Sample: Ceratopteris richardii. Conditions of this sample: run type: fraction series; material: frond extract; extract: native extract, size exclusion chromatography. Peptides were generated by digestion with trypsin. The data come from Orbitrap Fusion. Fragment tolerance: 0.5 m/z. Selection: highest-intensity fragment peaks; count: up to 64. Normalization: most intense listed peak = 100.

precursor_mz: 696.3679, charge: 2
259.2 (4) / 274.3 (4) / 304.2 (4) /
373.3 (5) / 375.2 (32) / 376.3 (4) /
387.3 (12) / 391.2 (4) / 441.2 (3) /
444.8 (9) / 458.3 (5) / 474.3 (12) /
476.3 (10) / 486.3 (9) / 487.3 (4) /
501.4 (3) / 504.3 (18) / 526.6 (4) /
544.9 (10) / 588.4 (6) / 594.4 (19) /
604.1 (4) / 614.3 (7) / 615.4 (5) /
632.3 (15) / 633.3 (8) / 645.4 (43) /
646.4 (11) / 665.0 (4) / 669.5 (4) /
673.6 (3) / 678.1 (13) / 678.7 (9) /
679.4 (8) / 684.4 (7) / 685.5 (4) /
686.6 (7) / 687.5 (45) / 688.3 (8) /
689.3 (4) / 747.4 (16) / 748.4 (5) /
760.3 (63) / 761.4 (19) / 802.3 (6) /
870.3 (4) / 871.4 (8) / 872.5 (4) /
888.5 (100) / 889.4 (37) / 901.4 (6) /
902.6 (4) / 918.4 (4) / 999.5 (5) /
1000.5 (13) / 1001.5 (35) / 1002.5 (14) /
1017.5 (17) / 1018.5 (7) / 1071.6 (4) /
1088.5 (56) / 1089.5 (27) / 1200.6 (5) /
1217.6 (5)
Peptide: FGVSLQDGNVTVR (prob. 99%)
Mass error: +0.6 ppm | Bond coverage: 11 of 12 | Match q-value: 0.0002 | Protein: NADP-dependent oxidoreductase domain-containing protein (KP509_10G068200, A0A8T2TYF3)
Peak assignments:
274.3	y2
375.2	y3
474.3	y4
588.4	y5
645.4	y6
760.3	y7
888.5	y8
444.8	y8²⁺
1001.5	y9
501.4	y9²⁺
1088.5	y10
544.9	y10²⁺
594.4	y11²⁺
304.2	b3
391.2	b4
504.3	b5
632.3	b6
747.4	b7
918.4	b9
1017.5	b10
1217.6	b12
870.3	y8-H2O
871.4	y8-NH3
1071.6	y10-NH3
373.3	b4-H2O
486.3	b5-H2O
614.3	b6-H2O
901.4	b9-NH3
999.5	b10-H2O
1000.5	b10-NH3
1200.6	b12-NH3
476.3	a5
687.5	prec-H2O²⁺
376.3	y3 M+1
633.3	b6 M+1
646.4	y6 M+1
748.4	b7 M+1
761.4	y7 M+1
872.5	y8-NH3 M+1
889.4	y8 M+1
902.6	b9-NH3 M+1
1002.5	y9 M+1
1018.5	b10 M+1
1089.5	y10 M+1